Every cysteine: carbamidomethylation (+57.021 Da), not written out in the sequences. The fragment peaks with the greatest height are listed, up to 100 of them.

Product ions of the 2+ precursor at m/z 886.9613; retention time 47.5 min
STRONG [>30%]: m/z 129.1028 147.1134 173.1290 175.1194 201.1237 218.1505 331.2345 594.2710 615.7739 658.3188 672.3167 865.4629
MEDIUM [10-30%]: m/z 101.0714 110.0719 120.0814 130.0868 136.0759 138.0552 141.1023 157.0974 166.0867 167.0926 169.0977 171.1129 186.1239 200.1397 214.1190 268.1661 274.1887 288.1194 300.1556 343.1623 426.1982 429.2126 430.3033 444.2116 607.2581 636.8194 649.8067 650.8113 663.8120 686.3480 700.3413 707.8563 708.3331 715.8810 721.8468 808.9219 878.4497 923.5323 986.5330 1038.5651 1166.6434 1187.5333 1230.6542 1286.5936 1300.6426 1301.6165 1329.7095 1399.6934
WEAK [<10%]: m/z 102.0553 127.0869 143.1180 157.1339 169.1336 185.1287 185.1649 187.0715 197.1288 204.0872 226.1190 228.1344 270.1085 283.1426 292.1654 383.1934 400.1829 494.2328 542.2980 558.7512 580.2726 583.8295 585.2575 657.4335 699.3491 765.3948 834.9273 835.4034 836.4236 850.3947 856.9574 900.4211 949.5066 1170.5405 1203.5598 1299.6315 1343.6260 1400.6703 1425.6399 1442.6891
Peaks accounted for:
147.1134 y1
218.1505 y2
331.2345 y3
430.3033 y4
657.4335 y6
923.5323 y8
1038.5651 y9
1166.6434 y10
583.8295 y10^2
1329.7095 y11
715.8810 y12^2
808.9219 y14^2
157.0974 b1
214.1190 b2
343.1623 b3
444.2116 b4
850.3947 b7
494.2328 b8^2
558.7512 b9^2
615.7739 b10^2
1343.6260 b11
672.3167 b11^2
1442.6891 b12
721.8468 b12^2
130.0868 y1-NH3
200.1397 y2-H2O
201.1237 y2-NH3
426.1982 b4-H2O
607.2581 b10-NH3^2
663.8120 b11-NH3^2
129.1028 a1
186.1239 a2
878.4497 precursor-NH3^2
157.1339 int IA-CO
185.1287 int IA
187.0715 int GE
228.1344 int NI
270.1085 int GET-H2O
288.1194 int GET
292.1654 int YK
102.0553 Imm-E
110.0719 Imm-H
136.0759 Imm-Y
Proposed peptides: {"[+43.0058]-LGETYKDHENIVIAK": "99%"}
Modified residues: carbamylation on the N-terminus; Molecular formula: C78H125N21O26; Calculated monoisotopic mass: 1771.9105 Da; Precursor mass error: -1.4 ppm; Protein match: Protein disulfide-isomerase (P4HB, P07237); Taxon: Homo sapiens; Precursor neutral mass: 1771.908 Da; Residues whose order the peaks leave open: none

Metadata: Organism of origin: Homo sapiens. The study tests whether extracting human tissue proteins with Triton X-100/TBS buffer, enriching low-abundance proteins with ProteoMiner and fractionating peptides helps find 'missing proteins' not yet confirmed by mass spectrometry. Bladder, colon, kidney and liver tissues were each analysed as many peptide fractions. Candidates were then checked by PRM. The sample: material: liver tissue; method: LC-MS/MS, Q Exactive HF. For digestion, trypsin was used. MS/MS fragmentation: HCD.